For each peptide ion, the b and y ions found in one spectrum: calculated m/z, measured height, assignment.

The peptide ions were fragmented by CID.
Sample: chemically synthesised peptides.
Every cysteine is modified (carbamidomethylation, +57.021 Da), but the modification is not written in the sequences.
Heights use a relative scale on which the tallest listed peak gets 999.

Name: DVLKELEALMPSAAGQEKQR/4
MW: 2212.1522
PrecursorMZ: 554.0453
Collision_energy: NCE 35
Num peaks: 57
175.119 9 y(1)
187.443 23 y(4)^3
215.103 16 b(2)
216.140 3 y(3)^2
230.129 3 y(5)^3
249.137 2 y(6)^3
272.816 2 y(7)^3
293.166 2 b(5)^2
296.495 1 y(8)^3
303.178 6 y(2)
325.505 2 y(9)^3
328.187 7 b(3)
357.856 191 y(10)^3
373.201 6 y(6)^2
401.536 96 y(11)^3
408.720 12 y(7)^2
414.229 10 b(7)^2
431.272 11 y(3)
439.231 30 y(12)^3
444.238 16 y(8)^2
449.748 68 b(8)^2
456.282 21 b(4)
462.910 38 y(13)^3
487.754 25 y(9)^2
506.290 200 b(9)^2
536.281 999 y(10)^2
571.810 189 b(10)^2
585.324 24 b(5)
586.633 21 y(16)^3
601.801 265 y(11)^2
620.336 9 b(11)^2
629.332 23 y(17)^3
637.668 12 b(18)^3
658.343 54 y(12)^2
663.852 9 b(12)^2
667.026 228 y(18)^3
688.374 12 y(5)
693.862 44 y(13)^2
698.408 10 b(6)
699.371 11 b(13)^2
700.049 18 y(19)^3
734.889 7 b(14)^2
758.383 1 y(14)^2
814.925 10 y(15)^2
816.432 2 y(7)
827.429 18 b(16)^2
827.451 18 b(7)
879.446 3 y(16)^2
887.469 1 y(8)
898.488 97 b(8)
943.494 6 y(17)^2
974.501 1 y(9)
1011.572 146 b(9)
1020.028 1 b(19)^2
1071.554 1 y(10)
1142.613 27 b(10)
1397.734 1 b(13)

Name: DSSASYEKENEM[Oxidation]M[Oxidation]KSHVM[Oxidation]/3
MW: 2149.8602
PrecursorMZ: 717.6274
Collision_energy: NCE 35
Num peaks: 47
203.066 5 b(2)
245.110 6 y(4)^2
265.122 67 y(2)
290.098 23 b(3)
309.157 4 y(5)^2
361.135 21 b(4)
382.675 5 y(6)^2
402.181 30 y(3)
448.167 39 b(5)
456.193 79 y(7)^2
489.213 61 y(4)
499.209 6 b(9)^2
520.714 25 y(8)^2
556.231 12 b(10)^2
577.736 109 y(9)^2
611.231 40 b(6)
617.308 69 y(5)
620.752 55 b(11)^2
642.257 51 y(10)^2
694.270 27 b(12)^2
706.304 339 y(11)^2
740.273 48 b(7)
764.343 67 y(6)
767.787 19 b(13)^2
770.826 259 y(12)^2
831.835 90 b(14)^2
852.357 502 y(13)^2
868.368 54 b(8)
875.351 32 b(15)^2
895.873 999 y(14)^2
911.378 72 y(7)
931.392 415 y(15)^2
943.880 361 b(16)^2
974.908 322 y(16)^2
993.414 352 b(17)^2
997.411 55 b(9)
1018.424 4 y(17)^2
1040.421 12 y(8)
1111.454 28 b(10)
1154.464 12 y(9)
1240.496 35 b(11)
1283.506 8 y(10)
1387.532 3 b(12)
1411.601 1 y(11)
1534.567 5 b(13)
1540.644 1 y(12)
1662.662 1 b(14)

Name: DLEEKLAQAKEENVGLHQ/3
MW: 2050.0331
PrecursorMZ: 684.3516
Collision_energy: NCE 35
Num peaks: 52
199.113 1 y(3)^2
229.118 104 b(2)
277.158 2 y(5)^2
284.135 224 y(2)
308.153 42 b(5)^2
334.180 2 y(6)^2
358.161 93 b(3)
397.219 44 y(3)
400.213 15 b(7)^2
454.241 327 y(4)
463.222 19 y(8)^2
464.243 33 b(8)^2
487.203 119 b(4)
499.761 4 b(9)^2
527.270 124 y(9)^2
553.309 194 y(5)
562.788 105 y(10)^2
563.809 126 b(10)^2
615.298 67 b(5)
626.818 541 y(11)^2
628.330 218 b(11)^2
662.336 306 y(12)^2
667.352 223 y(6)
692.851 91 b(12)^2
718.878 559 y(13)^2
728.383 190 b(6)
749.873 51 b(13)^2
782.926 605 y(14)^2
796.395 248 y(7)
799.407 356 b(14)^2
799.420 356 b(7)
827.918 83 b(15)^2
847.447 669 y(15)^2
884.460 459 b(16)^2
911.968 781 y(16)^2
925.437 454 y(8)
927.478 232 b(8)
952.989 999 b(17)^2
968.510 3 y(17)^2
998.515 235 b(9)
1053.532 72 y(9)
1124.569 56 y(10)
1126.610 67 b(10)
1252.628 8 y(11)
1255.653 7 b(11)
1323.665 11 y(12)
1384.695 6 b(12)
1436.749 5 y(13)
1498.738 2 b(13)
1597.807 1 b(14)
1654.828 1 b(15)
1767.912 4 b(16)

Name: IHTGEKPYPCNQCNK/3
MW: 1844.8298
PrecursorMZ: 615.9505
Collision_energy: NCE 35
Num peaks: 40
176.603 1 b(3)^2
205.113 3 b(4)^2
211.097 1 y(3)^2
251.150 197 b(2)
261.156 12 y(2)
275.126 2 y(4)^2
332.148 1 y(5)^2
333.682 2 b(6)^2
352.198 24 b(3)
382.208 1 b(7)^2
409.219 1 b(4)
412.163 5 y(6)^2
421.186 9 y(3)
460.689 120 y(7)^2
463.740 22 b(8)^2
512.267 7 b(9)^2
538.262 8 b(5)
542.221 15 y(8)^2
549.245 11 y(4)
590.747 27 y(9)^2
592.282 37 b(10)^2
654.795 34 y(10)^2
663.288 15 y(5)
666.357 6 b(6)
713.333 14 b(12)^2
719.316 14 y(11)^2
747.827 272 y(12)^2
763.410 5 b(7)
793.348 15 b(13)^2
798.351 999 y(13)^2
823.319 21 y(6)
850.369 51 b(14)^2
866.880 2 y(14)^2
920.371 69 y(7)
926.473 23 b(8)
1023.526 1 b(9)
1083.435 3 y(8)
1180.487 21 y(9)
1297.599 1 b(11)
1308.582 1 y(10)

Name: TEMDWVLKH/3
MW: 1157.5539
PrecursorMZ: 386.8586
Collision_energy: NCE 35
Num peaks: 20
156.077 97 y(1)
199.132 15 y(3)^2
231.098 166 b(2)
248.666 8 y(4)^2
284.172 12 y(2)
341.705 192 y(5)^2
362.138 12 b(3)
397.256 45 y(3)
399.219 33 y(6)^2
464.739 999 y(7)^2
477.165 40 b(4)
496.324 19 y(4)
502.250 149 b(8)^2
529.260 224 y(8)^2
663.244 5 b(5)
682.404 8 y(5)
762.313 3 b(6)
797.430 6 y(6)
875.397 1 b(7)
928.471 1 y(7)

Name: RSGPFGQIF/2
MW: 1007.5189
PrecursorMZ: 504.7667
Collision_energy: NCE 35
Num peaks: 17
166.086 170 y(1)
199.611 3 b(4)^2
244.140 58 b(2)
279.170 281 y(2)
301.162 11 b(3)
365.685 42 b(7)^2
398.215 10 b(4)
407.229 21 y(3)
422.227 999 b(8)^2
464.250 57 y(4)
545.283 99 b(5)
602.305 26 b(6)
611.319 2 y(5)
708.372 14 y(6)
730.363 531 b(7)
765.393 28 y(7)
843.447 380 b(8)

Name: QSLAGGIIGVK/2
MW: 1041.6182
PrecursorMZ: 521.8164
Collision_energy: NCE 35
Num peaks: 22
147.113 7 y(1)
216.098 66 b(2)
246.181 22 y(2)
265.189 3 y(5)^2
303.203 289 y(3)
322.211 1 y(7)^2
329.182 97 b(3)
357.729 27 y(8)^2
400.219 64 b(4)
414.271 92 y(9)^2
416.287 206 y(4)
457.787 37 y(10)^2
529.371 61 y(5)
586.392 271 y(6)
627.346 11 b(7)
643.414 999 y(7)
714.451 409 y(8)
740.430 15 b(8)
797.452 4 b(9)
827.535 162 y(9)
896.520 33 b(10)
914.567 23 y(10)

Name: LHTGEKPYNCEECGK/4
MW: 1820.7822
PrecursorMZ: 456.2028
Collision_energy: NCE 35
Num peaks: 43
147.113 12 y(1)
182.586 5 y(3)^2
204.134 49 y(2)
205.113 6 b(4)^2
247.107 25 y(4)^2
251.150 32 b(2)
255.141 2 b(7)^3
269.635 25 b(5)^2
311.629 28 y(5)^2
333.682 72 b(6)^2
347.510 91 b(9)^3
352.198 50 b(3)
364.165 267 y(3)
391.644 202 y(6)^2
409.219 23 b(4)
443.868 558 b(11)^3
463.740 81 b(8)^2
471.864 20 y(11)^3
486.882 154 b(12)^3
493.208 999 y(4)
520.762 574 b(9)^2
524.554 38 y(13)^3
530.197 68 y(8)^2
538.262 55 b(5)
540.226 49 b(13)^3
559.233 34 b(14)^3
570.240 50 y(14)^3
578.724 23 y(9)^2
600.777 600 b(10)^2
622.250 232 y(5)
642.771 5 y(10)^2
665.298 150 b(11)^2
666.357 53 b(6)
707.292 2 y(11)^2
729.820 26 b(12)^2
763.410 2 b(7)
782.281 26 y(6)
786.327 1 y(13)^2
854.856 1 y(14)^2
896.324 1 y(7)
926.473 1 b(8)
1040.516 1 b(9)
1200.547 1 b(10)

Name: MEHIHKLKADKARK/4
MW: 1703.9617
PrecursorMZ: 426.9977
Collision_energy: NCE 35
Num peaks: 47
147.113 2 y(1)
152.111 1 y(2)^2
168.120 1 y(4)^3
187.629 2 y(3)^2
206.462 1 y(5)^3
230.142 1 y(6)^3
251.677 120 y(4)^2
256.120 2 b(4)^2
259.467 1 b(6)^3
261.090 54 b(2)
297.162 2 b(7)^3
303.214 8 y(2)
309.190 8 y(5)^2
310.535 32 y(8)^3
324.650 31 b(5)^2
339.860 4 b(8)^3
344.709 22 y(6)^2
353.233 67 y(9)^3
363.539 6 b(9)^3
374.251 102 y(3)
388.697 58 b(6)^2
398.149 42 b(3)
398.919 99 y(10)^3
401.882 129 b(10)^3
408.756 41 y(7)^2
436.614 91 y(11)^3
444.580 82 b(11)^3
465.298 137 y(8)^2
482.300 999 y(12)^3
502.346 73 y(4)
509.287 31 b(8)^2
511.233 24 b(4)
525.314 714 y(13)^3
529.346 186 y(9)^2
544.805 12 b(9)^2
597.875 119 y(10)^2
602.319 181 b(10)^2
617.373 11 y(5)
648.292 25 b(5)
654.417 59 y(11)^2
666.366 5 b(11)^2
688.410 27 y(6)
701.885 1 b(12)^2
776.387 4 b(6)
816.505 5 y(7)
889.471 2 b(7)
929.589 4 y(8)

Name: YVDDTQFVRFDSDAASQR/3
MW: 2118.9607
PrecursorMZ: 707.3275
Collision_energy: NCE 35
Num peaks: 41
231.127 1 y(4)^2
263.139 37 b(2)
303.178 2 y(2)
324.159 1 y(6)^2
367.675 1 y(7)^2
378.166 10 b(3)
390.210 17 y(3)
461.247 32 y(4)
493.193 11 b(4)
498.723 1 y(9)^2
532.284 33 y(5)
562.772 12 b(9)^2
576.773 82 y(10)^2
594.241 10 b(5)
626.307 47 y(11)^2
636.306 8 b(10)^2
647.311 19 y(6)
693.820 23 b(11)^2
699.842 22 y(12)^2
722.299 6 b(6)
734.343 42 y(7)
737.336 12 b(12)^2
763.871 59 y(13)^2
794.849 26 b(13)^2
814.395 74 y(14)^2
830.368 30 b(14)^2
849.370 14 y(8)
865.886 24 b(15)^2
869.368 11 b(7)
871.908 84 y(15)^2
909.402 5 b(16)^2
929.422 999 y(16)^2
968.436 23 b(8)
973.432 3 b(17)^2
978.956 47 y(17)^2
996.438 17 y(9)
1124.537 11 b(9)
1152.539 1 y(10)
1271.605 1 b(10)
1386.632 1 b(11)
1398.676 1 y(12)

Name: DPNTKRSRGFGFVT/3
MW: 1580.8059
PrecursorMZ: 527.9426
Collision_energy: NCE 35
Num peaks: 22
213.087 3 b(2)
219.134 10 y(2)
327.130 1 b(3)
366.202 1 y(3)
392.211 1 y(7)^2
400.206 1 b(7)^2
423.224 2 y(4)
428.178 3 b(4)
478.257 11 b(8)^2
513.778 6 y(9)^2
570.292 1 y(5)
577.825 6 y(10)^2
580.302 6 b(10)^2
608.813 5 b(11)^2
627.314 2 y(6)
628.349 4 y(11)^2
682.347 207 b(12)^2
685.370 17 y(12)^2
712.374 1 b(6)
731.881 999 b(13)^2
870.447 1 y(8)
955.507 1 b(8)

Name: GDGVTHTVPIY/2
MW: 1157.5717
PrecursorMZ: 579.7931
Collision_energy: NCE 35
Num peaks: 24
173.056 1 b(2)
182.081 53 y(1)
230.077 1 b(3)
284.130 1 b(6)^2
295.165 17 y(2)
329.146 7 b(4)
384.188 3 b(8)^2
392.218 655 y(3)
432.714 42 b(9)^2
465.258 1 y(8)^2
489.256 337 b(10)^2
491.286 11 y(4)
493.769 6 y(9)^2
551.282 5 y(10)^2
567.252 5 b(6)
592.334 1 y(5)
668.300 8 b(7)
729.393 6 y(6)
767.368 999 b(8)
830.441 35 y(7)
864.421 24 b(9)
929.509 2 y(8)
977.505 366 b(10)
986.531 3 y(9)

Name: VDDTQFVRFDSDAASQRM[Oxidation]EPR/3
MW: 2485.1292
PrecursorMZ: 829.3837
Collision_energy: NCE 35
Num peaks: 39
272.172 382 y(2)
330.130 7 b(3)
401.214 7 y(3)
431.177 8 b(4)
460.224 8 y(7)^2
481.241 3 b(8)^2
495.743 4 y(8)^2
531.261 453 y(9)^2
548.250 15 y(4)
559.236 7 b(5)
588.775 10 y(10)^2
612.288 4 b(10)^2
632.291 245 y(11)^2
689.804 21 y(12)^2
706.304 19 b(6)
713.318 12 b(12)^2
763.339 52 y(13)^2
784.355 17 b(14)^2
805.373 16 b(7)
841.389 12 y(14)^2
919.441 2 y(7)
961.474 19 b(8)
964.458 11 y(16)^2
969.951 85 b(17)^2
990.479 8 y(8)
1028.487 6 y(17)^2
1043.468 31 b(18)^2
1107.990 999 b(19)^2
1108.542 999 b(9)
1156.516 18 b(20)^2
1176.543 5 y(10)
1223.569 209 b(10)
1263.575 2 y(11)
1310.601 3 b(11)
1425.628 263 b(12)
1496.665 6 b(13)
1567.702 8 b(14)
1654.734 1 b(15)
1782.793 2 b(16)